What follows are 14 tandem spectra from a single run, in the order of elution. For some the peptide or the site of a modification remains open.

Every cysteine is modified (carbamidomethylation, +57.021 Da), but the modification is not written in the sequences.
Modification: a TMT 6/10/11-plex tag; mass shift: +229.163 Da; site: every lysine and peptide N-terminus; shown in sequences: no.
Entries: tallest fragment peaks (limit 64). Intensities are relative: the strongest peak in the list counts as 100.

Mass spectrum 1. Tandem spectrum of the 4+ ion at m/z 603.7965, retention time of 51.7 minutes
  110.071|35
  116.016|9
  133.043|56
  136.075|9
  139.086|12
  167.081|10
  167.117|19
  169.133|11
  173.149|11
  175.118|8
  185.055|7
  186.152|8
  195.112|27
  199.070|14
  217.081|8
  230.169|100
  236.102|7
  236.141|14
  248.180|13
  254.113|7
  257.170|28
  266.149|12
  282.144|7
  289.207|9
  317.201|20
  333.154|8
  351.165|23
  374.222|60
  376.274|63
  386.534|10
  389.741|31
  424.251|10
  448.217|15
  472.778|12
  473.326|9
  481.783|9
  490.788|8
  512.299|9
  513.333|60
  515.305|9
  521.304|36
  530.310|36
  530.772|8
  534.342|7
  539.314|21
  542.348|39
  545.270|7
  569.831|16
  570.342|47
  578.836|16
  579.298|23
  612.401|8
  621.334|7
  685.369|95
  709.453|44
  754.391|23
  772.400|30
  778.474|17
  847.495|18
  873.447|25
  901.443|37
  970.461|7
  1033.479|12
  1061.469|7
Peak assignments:
376.274	y1 +K
513.333	y2 +H
257.170	y2 2+
612.401	y3 +V
709.453	y4 +P
530.772	y7 2+ +PSS[Phospho]
579.298	y8 2+ +P
386.534	y8 3+
317.201	b1 +S
374.222	b2 +G
570.342	b4 +PV
685.369	b5 +D
772.400	b6 +S
901.443	b7 +E
1061.469	b8 +C
778.474	y5-H3PO4
389.741	y5-H3PO4 2+
481.783	y7-H3PO4 2+
530.310	y8-H3PO4 2+
578.836	y9-H3PO4 2+
754.391	b6-H2O
289.207	a1
542.348	a4
873.447	a7
1033.479	a8
167.117	internal PP-CO
195.112	internal PP
199.070	internal SE-H2O
217.081	internal SE
282.144	internal PPS
110.071	imm. H
133.043	imm. C(cam)
230.169	intact tag
Interpretation: SGPVDSECPPPPSS[Phospho]PVHK, probability 99%
Monoisotopic mass: 2411.1598 Da; Intensity explained: 74%; Cleavages seen: 13 of 17; Organism: Homo sapiens; Residues the ladder does not order: P3-V4, P12-S14

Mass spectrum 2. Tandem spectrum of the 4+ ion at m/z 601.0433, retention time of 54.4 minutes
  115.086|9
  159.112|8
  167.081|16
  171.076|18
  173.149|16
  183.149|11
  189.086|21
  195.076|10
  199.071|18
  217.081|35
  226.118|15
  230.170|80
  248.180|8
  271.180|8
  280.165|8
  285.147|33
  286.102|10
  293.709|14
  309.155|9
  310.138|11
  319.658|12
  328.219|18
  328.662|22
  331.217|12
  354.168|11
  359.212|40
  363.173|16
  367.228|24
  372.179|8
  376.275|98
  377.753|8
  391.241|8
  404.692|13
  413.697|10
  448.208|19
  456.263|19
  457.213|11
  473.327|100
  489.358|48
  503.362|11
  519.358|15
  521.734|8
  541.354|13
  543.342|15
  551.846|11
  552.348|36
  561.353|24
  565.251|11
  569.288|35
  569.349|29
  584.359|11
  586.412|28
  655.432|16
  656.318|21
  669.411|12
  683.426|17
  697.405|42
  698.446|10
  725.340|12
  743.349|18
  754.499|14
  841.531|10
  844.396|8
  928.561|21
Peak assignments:
376.275	y1 +K
489.358	y2 +L
586.412	y3 +P
293.709	y3 2+
367.228	b1 +H
569.288	b3 +SD
285.147	b3 2+
656.318	b4 +S
328.662	b4 2+
743.349	b5 +S
372.179	b5 2+
844.396	b6 +T
655.432	y4-H3PO4
328.219	y4-H3PO4 2+
754.499	y5-H3PO4
377.753	y5-H3PO4 2+
841.531	y6-H3PO4
928.561	y7-H3PO4
319.658	b4-H2O 2+
725.340	b5-H2O
363.173	b5-H2O 2+
413.697	b6-H2O 2+
457.213	b7-H2O 2+
521.734	b8-H2O 2+
565.251	b9-H2O 2+
171.076	internal ST-H2O
189.086	internal ST
199.071	internal SE-H2O
217.081	internal SE
230.170	intact tag
Interpretation: HSDSSTSESEVSSVS[Phospho]PLK, probability 98%
Monoisotopic mass: 2400.1463 Da; Intensity explained: 53%; Cleavages seen: 8 of 17; Organism: Homo sapiens; Residues the ladder does not order: S2-D3, S7-S15

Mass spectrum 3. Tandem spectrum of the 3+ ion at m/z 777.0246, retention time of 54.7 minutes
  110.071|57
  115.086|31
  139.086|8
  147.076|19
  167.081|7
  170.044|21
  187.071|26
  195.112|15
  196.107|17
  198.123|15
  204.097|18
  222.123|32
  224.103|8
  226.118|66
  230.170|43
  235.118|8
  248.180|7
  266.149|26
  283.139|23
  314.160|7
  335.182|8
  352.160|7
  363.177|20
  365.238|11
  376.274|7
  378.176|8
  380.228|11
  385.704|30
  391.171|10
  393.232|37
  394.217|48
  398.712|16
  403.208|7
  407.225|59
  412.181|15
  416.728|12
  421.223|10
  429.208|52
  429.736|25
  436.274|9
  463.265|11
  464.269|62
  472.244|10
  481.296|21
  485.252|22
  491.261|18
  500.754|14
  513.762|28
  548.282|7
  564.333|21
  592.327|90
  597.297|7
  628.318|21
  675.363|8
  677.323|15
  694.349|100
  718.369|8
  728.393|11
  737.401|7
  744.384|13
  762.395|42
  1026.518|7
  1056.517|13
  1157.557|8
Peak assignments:
147.076	y1 +Q
204.097	y2 +G
429.208	y4 +PQ
597.297	y6 +PA
694.349	y7 +P
1056.517	y10 +PQH
393.232	b1 +Y
464.269	b2 +A
592.327	b3 +Q
187.071	y2-NH3
412.181	y4-NH3
677.323	y7-NH3
675.363	b4-H2O
762.395	b5-H3PO4
365.238	a1
436.274	a2
564.333	a3
195.112	internal PP
198.123	internal PQ-CO
226.118	internal PQ
235.118	internal HP
266.149	internal PPA
283.139	internal PQG
363.177	internal PQH
403.208	internal HPPA
491.261	internal PPAPQ
548.282	internal PPAPQG
628.318	internal PQHPPA
110.071	imm. H
230.170	intact tag
Interpretation: YAQTS[Phospho]PQGMPQHPPAPQGQ, probability 85% or YAQT[Phospho]SPQGMPQHPPAPQGQ, probability 15%
Localization is not certain.
Monoisotopic mass: 2328.0561 Da; Intensity explained: 61%; Cleavages seen: 9 of 18; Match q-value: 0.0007; Organism: Homo sapiens; Residues the ladder does not order: T4-M9, P10-H12, P14-A15, P16-Q17

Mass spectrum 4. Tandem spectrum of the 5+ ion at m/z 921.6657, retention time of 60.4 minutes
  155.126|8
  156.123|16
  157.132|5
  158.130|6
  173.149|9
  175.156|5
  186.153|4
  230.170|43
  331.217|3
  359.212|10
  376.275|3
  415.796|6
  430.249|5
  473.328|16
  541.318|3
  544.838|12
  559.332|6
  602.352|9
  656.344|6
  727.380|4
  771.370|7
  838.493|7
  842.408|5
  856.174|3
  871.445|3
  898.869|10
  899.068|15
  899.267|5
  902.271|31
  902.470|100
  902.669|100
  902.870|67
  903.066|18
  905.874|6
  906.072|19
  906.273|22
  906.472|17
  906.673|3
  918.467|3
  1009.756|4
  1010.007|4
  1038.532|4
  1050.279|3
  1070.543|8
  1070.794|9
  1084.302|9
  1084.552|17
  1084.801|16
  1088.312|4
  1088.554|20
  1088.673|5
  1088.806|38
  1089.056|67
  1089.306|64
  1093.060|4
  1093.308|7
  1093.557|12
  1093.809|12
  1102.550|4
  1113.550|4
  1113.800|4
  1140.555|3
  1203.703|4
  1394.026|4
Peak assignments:
359.212	b1 +E
602.352	b3 +SR
1070.543	b26 3+
331.217	a1
230.170	intact tag
Interpretation: ESRPGAVSFADVAVYFSPEEWECLRPAQRALYRDVM[Oxidation]R isolated at M+1, probability 20% or GPTPQRPGANPNPGQSVSVVCPMEEEEEAAVAEKEPK isolated at M+1, probability 10% or GPTPQRPGANPN[Deamidated]PGQSVSVVCPMEEEEEAAVAEKEPK, probability 10% or GPTPQRPGAN[Deamidated]PNPGQSVSVVCPMEEEEEAAVAEKEPK, probability 10% or something unlisted, probability 50%

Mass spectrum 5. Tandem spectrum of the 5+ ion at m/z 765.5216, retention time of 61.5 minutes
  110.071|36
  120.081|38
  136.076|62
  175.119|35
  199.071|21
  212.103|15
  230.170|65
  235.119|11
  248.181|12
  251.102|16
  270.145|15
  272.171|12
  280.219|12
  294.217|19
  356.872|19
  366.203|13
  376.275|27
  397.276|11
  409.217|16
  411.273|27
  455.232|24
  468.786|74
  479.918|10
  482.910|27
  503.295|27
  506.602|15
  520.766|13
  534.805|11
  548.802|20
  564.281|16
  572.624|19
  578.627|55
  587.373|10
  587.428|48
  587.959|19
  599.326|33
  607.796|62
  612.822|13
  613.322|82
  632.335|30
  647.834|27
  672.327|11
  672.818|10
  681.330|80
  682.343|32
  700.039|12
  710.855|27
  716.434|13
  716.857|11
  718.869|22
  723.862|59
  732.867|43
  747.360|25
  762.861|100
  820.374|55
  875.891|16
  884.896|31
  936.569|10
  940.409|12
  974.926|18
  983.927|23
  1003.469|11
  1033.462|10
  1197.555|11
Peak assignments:
175.119	y1 +R
503.295	y4 +LQS
632.335	y5 +E
747.360	y6 +D
520.766	y8 2+ +HR
564.281	y9 2+ +S
607.796	y10 2+ +S
681.330	y11 2+ +F
762.861	y12 2+ +Y
820.374	y13 2+ +D
884.896	y14 2+ +E
587.428	b1 +K
294.217	b1 2+
411.273	b3 2+ +PH
936.569	b4 +D
468.786	b4 2+
548.802	b5 2+ +C
366.203	b5 3+
613.322	b6 2+ +E
409.217	b6 3+
1197.555	y10-NH3
672.327	y11-H2O 2+
672.818	y11-NH3 2+
875.891	y14-H2O 2+
940.409	y15-H2O 2+
983.927	y16-H3PO4 2+
1033.462	y17-H3PO4 2+
647.834	b7-H3PO4 2+
235.119	internal PH
110.071	imm. H
120.081	imm. F
136.076	imm. Y
230.170	intact tag
Interpretation: KPHDCES[Phospho]S[Phospho]TVS[Phospho]EEDYFSSHRDELQSR, probability 45% or KPHDCES[Phospho]ST[Phospho]VS[Phospho]EEDYFSSHRDELQSR, probability 40% or KPHDCESS[Phospho]T[Phospho]VS[Phospho]EEDYFSSHRDELQSR, probability 10%
Localization is not certain.
Organism: Homo sapiens

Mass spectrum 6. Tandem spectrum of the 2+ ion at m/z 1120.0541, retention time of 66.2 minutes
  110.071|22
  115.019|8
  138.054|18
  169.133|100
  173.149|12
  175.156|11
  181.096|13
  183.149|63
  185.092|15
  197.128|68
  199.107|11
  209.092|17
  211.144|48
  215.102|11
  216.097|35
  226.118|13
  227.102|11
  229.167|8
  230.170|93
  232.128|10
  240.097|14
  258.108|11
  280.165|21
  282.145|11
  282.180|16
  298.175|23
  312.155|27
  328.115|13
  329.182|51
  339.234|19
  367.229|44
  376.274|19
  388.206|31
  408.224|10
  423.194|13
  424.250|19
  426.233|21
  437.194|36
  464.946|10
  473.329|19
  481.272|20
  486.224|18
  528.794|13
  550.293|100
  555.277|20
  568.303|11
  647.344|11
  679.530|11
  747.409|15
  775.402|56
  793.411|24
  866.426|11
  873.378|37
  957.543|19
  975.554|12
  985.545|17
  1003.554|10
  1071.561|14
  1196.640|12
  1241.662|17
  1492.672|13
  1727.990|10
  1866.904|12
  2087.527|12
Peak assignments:
232.128	y2 +VN
329.182	y3 +P
367.229	b1 +H
424.250	b2 +G
481.272	b3 +G
873.378	b6 +S[Phospho]PQ
215.102	y2-NH3
312.155	y3-NH3
866.426	y8-NH3
550.293	b4-H3PO4
647.344	b5-H3PO4
775.402	b6-H3PO4
985.545	b8-H3PO4
528.794	b9-H3PO4 2+
339.234	a1
280.165	internal PLS-H2O
282.180	internal PLA
298.175	internal PLS
426.233	internal PLSQ
555.277	internal PLSQE
110.071	imm. H
230.170	intact tag
Interpretation: HGGS[Phospho]PQPLATTPLSQEPVN, probability 90%
Monoisotopic mass: 2238.0885 Da; Intensity explained: 44%; Cleavages seen: 6 of 18; Organism: Homo sapiens; Residues the ladder does not order: S4-Q6, P7-E16, V18-N19

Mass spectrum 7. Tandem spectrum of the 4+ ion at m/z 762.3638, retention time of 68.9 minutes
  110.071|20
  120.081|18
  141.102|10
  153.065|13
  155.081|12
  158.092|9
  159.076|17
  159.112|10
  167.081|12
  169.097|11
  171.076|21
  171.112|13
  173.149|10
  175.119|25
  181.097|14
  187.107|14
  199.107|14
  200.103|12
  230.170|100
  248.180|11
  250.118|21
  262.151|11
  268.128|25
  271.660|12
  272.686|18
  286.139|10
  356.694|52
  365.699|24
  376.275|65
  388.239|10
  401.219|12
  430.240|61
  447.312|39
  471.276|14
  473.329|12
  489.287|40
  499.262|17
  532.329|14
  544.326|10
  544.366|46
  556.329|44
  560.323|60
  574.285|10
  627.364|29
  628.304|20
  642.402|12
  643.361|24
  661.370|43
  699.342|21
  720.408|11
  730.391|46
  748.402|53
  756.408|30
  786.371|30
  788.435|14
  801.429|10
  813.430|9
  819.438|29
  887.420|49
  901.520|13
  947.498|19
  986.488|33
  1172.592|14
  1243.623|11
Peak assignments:
175.119	y1 +R
262.151	y2 +S
430.240	y4 +PA
388.239	b2 +GT
489.287	b3 +T
560.323	b4 +A
661.370	b5 +T
748.402	b6 +S
819.438	b7 +A
947.498	b8 +Q
158.092	y1-NH3
499.262	y5-H3PO4
628.304	y6-H3PO4
699.342	y7-H3PO4
786.371	y8-H3PO4
887.420	y9-H3PO4
986.488	y10-H3PO4
1172.592	y12-H3PO4
1243.623	y13-H3PO4
471.276	b3-H2O
643.361	b5-H2O
730.391	b6-H2O
801.429	b7-H2O
532.329	a4
720.408	a6
141.102	internal PA-CO
159.076	internal SA
159.112	internal SV-CO
169.097	internal PA
171.112	internal VA
181.097	internal TP-H2O
187.107	internal SV
199.107	internal TP
200.103	internal AQ
268.128	internal STP-H2O
286.139	internal STP
230.170	intact tag
Interpretation: GTTATSAQANSTPTSVASVVTSAES[Phospho]PASR isolated at M+1, probability 99%
Monoisotopic mass: 3044.4502 Da; Intensity explained: 61%; Cleavages seen: 10 of 28; Organism: Homo sapiens; Residues the ladder does not order: G1-T2, A9-S25, P26-A27

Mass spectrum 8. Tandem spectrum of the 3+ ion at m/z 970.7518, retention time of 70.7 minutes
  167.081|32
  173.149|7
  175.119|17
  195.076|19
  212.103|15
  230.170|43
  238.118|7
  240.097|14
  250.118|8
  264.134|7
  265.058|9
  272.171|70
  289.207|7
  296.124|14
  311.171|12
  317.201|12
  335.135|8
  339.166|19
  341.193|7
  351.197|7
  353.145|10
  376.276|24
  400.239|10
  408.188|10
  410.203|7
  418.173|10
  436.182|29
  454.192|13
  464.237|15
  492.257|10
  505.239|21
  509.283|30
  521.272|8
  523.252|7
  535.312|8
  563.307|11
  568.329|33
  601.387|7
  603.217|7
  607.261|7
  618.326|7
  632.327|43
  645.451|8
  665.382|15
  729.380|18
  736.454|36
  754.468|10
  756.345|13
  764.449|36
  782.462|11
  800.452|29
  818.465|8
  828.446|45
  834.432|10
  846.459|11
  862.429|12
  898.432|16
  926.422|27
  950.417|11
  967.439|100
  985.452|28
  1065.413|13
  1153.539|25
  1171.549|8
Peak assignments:
175.119	y1 +R
272.171	y2 +P
607.261	y5 +PAS[Phospho]
1065.413	y9
317.201	b1 +S
464.237	b2 +M[Oxidation]
563.307	b3 +V
926.422	b6 +S[Phospho]PV
341.193	y3-H3PO4
509.283	y5-H3PO4
756.345	y7-H3PO4
967.439	y9-H3PO4
1153.539	y11-H3PO4
400.239	b2-CH4SO
632.327	b4-H3PO4
729.380	b5-H3PO4
828.446	b6-H3PO4
862.429	b6-CH4SO
289.207	a1
535.312	a3
898.432	a6
212.103	internal PN
265.058	internal S[Phospho]P
311.171	internal VPN
230.170	intact tag
Interpretation: SM[Oxidation]VS[Phospho]PVPS[Phospho]PTGTISVPNSCPAS[Phospho]PR, probability 70% or SM[Oxidation]VS[Phospho]PVPSPTGT[Phospho]ISVPNSCPAS[Phospho]PR, probability 15% or SM[Oxidation]VS[Phospho]PVPSPT[Phospho]GTISVPNSCPAS[Phospho]PR, probability 10%
Localization is not certain.
Organism: Homo sapiens

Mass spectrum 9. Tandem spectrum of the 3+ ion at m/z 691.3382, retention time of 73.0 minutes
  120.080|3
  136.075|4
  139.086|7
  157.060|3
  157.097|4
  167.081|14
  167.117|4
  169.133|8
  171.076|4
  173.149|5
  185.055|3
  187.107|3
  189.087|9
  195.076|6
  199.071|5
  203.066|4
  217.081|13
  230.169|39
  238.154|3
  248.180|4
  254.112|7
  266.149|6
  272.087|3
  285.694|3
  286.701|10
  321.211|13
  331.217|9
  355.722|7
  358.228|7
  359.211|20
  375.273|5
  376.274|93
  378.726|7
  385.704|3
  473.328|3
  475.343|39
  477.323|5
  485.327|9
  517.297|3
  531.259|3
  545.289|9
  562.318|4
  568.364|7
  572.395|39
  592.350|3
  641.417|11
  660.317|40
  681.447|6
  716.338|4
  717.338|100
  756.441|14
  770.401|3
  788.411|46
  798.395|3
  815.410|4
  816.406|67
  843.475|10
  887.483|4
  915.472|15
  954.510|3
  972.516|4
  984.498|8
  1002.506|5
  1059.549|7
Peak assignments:
376.274	y1 +K
475.343	y2 +V
572.395	y3 +P
286.701	y3 2+
359.211	b1 +E
545.289	b2 +W
660.317	b3 +N[Deamidated]
717.338	b4 +G
816.406	b5 +V
915.472	b6 +V
641.417	y4-H2O
321.211	y4-H2O 2+
756.441	y5-H2O
378.726	y5-H2O 2+
843.475	y6-H2O
972.516	y7-H2O
1059.549	y8-H3PO4
798.395	b5-H2O
984.498	b7-H3PO4
331.217	a1
517.297	a2
788.411	a5
887.483	a6
157.097	internal GV
185.055	internal SD-H2O
189.087	internal ES-CO
199.071	internal ES-H2O
203.066	internal SD
217.081	internal ES
230.169	intact tag
Interpretation: EWN[Deamidated]GVVS[Phospho]ESDSPVK, probability 75% or something unlisted, probability 25%

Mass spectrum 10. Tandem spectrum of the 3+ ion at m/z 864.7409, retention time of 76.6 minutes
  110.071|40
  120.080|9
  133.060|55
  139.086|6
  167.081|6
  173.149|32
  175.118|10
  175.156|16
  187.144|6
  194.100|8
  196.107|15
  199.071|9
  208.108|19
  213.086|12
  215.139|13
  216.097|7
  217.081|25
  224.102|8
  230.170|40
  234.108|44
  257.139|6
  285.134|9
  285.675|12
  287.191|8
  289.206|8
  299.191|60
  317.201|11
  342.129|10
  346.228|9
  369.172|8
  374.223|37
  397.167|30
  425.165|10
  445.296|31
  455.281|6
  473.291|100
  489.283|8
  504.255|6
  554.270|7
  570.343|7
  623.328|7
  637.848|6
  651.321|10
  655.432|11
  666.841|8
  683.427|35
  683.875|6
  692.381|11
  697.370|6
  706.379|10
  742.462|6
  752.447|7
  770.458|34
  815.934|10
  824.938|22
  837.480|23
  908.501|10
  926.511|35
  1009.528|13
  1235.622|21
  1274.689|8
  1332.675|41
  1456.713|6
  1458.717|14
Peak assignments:
133.060	y1 +N
234.108	y2 +T
287.191	b1 +G
374.223	b2 +S
473.291	b3 +V
570.343	b4 +P
683.427	b5 +L
770.458	b6 +S
216.097	y2-H2O
217.081	y2-NH3
455.281	b3-H2O
752.447	b6-H2O
926.511	b8-H3PO4
346.228	a2
445.296	a3
655.432	a5
742.462	a6
187.144	internal IT-CO
213.086	internal PD
215.139	internal IT
257.139	internal HF-CO
285.134	internal HF
342.129	internal PDE
504.255	internal PPATH
554.270	internal PATHF
651.321	internal PPATHF
110.071	imm. H
120.080	imm. F
230.170	intact tag
Interpretation: GSVPLSSS[Phospho]PPATHFPDETEITN, probability 55% or GSVPLSS[Phospho]SPPATHFPDETEITN, probability 25% or something unlisted, probability 20%
Localization is not certain.
Organism: Homo sapiens

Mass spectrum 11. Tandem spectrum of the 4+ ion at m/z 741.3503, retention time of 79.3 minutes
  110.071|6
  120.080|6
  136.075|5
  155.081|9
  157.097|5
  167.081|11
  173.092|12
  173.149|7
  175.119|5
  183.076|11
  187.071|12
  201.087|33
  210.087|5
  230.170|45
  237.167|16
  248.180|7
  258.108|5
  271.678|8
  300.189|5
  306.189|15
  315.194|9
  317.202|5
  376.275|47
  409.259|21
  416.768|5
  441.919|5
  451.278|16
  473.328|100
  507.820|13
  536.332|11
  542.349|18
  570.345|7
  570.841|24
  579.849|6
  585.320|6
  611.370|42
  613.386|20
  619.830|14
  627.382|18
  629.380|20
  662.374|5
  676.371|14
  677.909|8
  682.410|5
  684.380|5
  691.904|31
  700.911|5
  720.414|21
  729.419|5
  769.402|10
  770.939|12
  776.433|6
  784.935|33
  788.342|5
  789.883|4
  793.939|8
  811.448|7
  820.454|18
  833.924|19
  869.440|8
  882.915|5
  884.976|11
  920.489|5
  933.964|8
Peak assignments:
376.275	y1 +K
473.328	y2 +P
237.167	y2 2+
317.202	b1 +S
416.768	b4 2+ +SKA
585.320	b7 2+ +S[Phospho]LG
789.883	b10 2+ +S[Phospho]LE
882.915	b12 2+ +GE
542.349	y3-H3PO4
271.678	y3-H3PO4 2+
629.380	y4-H3PO4
315.194	y4-H3PO4 2+
451.278	b5-H3PO4 2+
507.820	b6-H3PO4 2+
536.332	b7-H3PO4 2+
619.830	b8-H3PO4 2+
676.371	b9-H3PO4 2+
769.402	b11-H3PO4 2+
833.924	b12-H3PO4 2+
869.440	b13-H3PO4 2+
933.964	b14-H3PO4 2+
258.108	internal GEA
230.170	intact tag
Interpretation: SSKAS[Phospho]LGS[Phospho]LEGEAEAEASS[Phospho]PK, probability 85% or SS[Phospho]KASLGS[Phospho]LEGEAEAEASS[Phospho]PK, probability 10%
Localization is not certain.
Monoisotopic mass: 2961.3631 Da; Intensity explained: 45%; Cleavages seen: 7 of 20; Organism: Homo sapiens; Residues the ladder does not order: S2-A4, S5-G7, S8-E10, G11-E12, A13-S19

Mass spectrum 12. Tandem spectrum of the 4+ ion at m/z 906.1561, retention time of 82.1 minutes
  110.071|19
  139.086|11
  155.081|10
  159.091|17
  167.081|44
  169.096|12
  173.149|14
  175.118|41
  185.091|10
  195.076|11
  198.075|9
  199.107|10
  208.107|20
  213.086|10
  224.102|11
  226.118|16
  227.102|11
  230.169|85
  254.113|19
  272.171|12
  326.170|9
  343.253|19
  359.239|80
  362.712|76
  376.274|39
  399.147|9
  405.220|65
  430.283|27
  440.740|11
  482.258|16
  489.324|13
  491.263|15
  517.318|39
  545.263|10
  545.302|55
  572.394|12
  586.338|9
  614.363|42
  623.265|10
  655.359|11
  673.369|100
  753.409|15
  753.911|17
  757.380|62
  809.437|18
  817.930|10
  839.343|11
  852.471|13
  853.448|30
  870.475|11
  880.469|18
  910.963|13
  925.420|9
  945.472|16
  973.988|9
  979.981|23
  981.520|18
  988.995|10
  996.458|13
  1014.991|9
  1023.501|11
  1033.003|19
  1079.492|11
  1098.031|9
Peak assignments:
175.118	y1 +R
359.239	y3 +LA
545.302	y5 +AD
757.380	y7 +PD
614.363	y9 2+ +KL
753.409	y11 2+ +YD
817.930	y12 2+ +E
853.448	y13 2+ +A
910.963	y14 2+ +D
343.253	b1 +L
430.283	b2 +S
517.318	b3 +S
925.420	b7
996.458	b8 +A
945.472	y15-H3PO4 2+
988.995	y16-H3PO4 2+
586.338	b4-H2O
673.369	b5-H3PO4
1079.492	b9-H2O
489.324	a3
155.081	internal PG
167.081	internal PS-H2O
185.091	internal PS
213.086	internal PD
226.118	internal PGA
326.170	internal LPD
399.147	internal PDAD
230.169	intact tag
753.911	y11 2+ 13C
Interpretation: LSSSS[Phospho]PGATVS[Phospho]PSSS[Phospho]DAEYDKLPDADLAR, probability 35% or LSSS[Phospho]SPGATVS[Phospho]PSSS[Phospho]DAEYDKLPDADLAR, probability 10% or LSSSS[Phospho]PGAT[Phospho]VSPSSS[Phospho]DAEYDKLPDADLAR, probability 10% or LSSSS[Phospho]PGATVSPS[Phospho]SS[Phospho]DAEYDKLPDADLAR, probability 10% or something unlisted, probability 35%
Localization is not certain.

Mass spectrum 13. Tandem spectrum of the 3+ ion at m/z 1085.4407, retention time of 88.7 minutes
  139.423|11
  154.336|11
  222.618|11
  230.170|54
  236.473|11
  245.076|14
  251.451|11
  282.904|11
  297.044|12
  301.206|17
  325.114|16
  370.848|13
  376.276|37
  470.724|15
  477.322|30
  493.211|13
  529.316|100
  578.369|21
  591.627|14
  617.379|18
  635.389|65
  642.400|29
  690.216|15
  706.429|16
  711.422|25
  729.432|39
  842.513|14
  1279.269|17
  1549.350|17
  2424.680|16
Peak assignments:
376.276	y1 +K
477.322	y2 +T
578.369	y3 +T
635.389	y4 +G
706.429	y5 +A
301.206	b1 +A
529.316	b3 +LD
642.400	b4 +I
729.432	b5 +S
842.513	b6 +L
617.379	y4-H2O
711.422	b5-H2O
245.076	internal ED
230.170	intact tag
Interpretation: ALDISLS[Phospho]S[Phospho]GEEDEGDEEDS[Phospho]TAGTTK, probability 45% or ALDISLS[Phospho]S[Phospho]GEEDEGDEEDST[Phospho]AGTTK, probability 15% or ALDISLSS[Phospho]GEEDEGDEEDS[Phospho]T[Phospho]AGTTK, probability 10% or ALDISLS[Phospho]SGEEDEGDEEDS[Phospho]T[Phospho]AGTTK, probability 10% or something unlisted, probability 20%
Localization is not certain.

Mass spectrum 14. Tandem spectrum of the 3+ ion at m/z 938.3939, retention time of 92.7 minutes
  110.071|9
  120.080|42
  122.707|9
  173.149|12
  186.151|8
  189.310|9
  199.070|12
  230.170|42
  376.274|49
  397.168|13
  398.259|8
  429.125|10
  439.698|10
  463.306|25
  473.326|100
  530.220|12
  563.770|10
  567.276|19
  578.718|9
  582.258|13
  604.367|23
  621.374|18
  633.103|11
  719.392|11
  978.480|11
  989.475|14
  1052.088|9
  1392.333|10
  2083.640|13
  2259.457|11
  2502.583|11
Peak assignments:
376.274	y1 +K
473.326	y2 +P
604.367	y3 +M
719.392	y4 +D
397.168	b1 +S[Phospho]
567.276	b3 +VA
398.259	b2-H3PO4
120.080	imm. F
230.170	intact tag
Interpretation: S[Phospho]VAS[Phospho]NQSEMEFSS[Phospho]LQDMPK, probability 25% or S[Phospho]VAS[Phospho]NQSEMEFS[Phospho]SLQDMPK, probability 25% or S[Phospho]VAS[Phospho]NQS[Phospho]EMEFSSLQDMPK, probability 25% or something unlisted, probability 25%
Localization is not certain.

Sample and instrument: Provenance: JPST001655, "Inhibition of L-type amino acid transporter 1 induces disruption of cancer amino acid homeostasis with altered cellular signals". Origin (species): Homo sapiens. Sample details: material: biliary tract cancer cells; strain: KKU-100; time: 15 min; extract: Fe(III)-IMAC phosphopeptide enrichment. Proteins were cut into peptides with trypsin. Run on Q Exactive.